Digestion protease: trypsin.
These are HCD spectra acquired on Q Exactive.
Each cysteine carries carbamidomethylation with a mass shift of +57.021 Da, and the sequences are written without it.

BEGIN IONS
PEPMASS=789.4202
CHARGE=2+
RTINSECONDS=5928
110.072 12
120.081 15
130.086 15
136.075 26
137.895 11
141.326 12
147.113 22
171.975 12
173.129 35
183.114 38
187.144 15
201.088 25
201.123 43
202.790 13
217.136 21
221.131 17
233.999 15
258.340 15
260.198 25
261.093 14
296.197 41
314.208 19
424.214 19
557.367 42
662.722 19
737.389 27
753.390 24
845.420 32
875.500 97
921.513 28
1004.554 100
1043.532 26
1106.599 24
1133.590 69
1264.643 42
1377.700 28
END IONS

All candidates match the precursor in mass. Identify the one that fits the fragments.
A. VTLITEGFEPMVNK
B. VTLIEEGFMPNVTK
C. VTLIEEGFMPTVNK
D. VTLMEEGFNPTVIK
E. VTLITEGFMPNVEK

D, VTLMEEGFNPTVIK.

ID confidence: confident, 99%
Peak labels: 1004.554 (y_9), 875.500 (y_8), 1133.590 (y_10), 201.123 (b_2), 1264.643 (y_11), 557.367 (y_5), 296.197 (b_3-H2O), 183.114 (b_2-H2O), 173.129 (a_2), 1377.700 (y_12), 260.198 (y_2), 147.113 (y_1), 314.208 (b_3), 130.086 (y_1-NH3), 120.081 (imm F), 261.093 (internal-ME)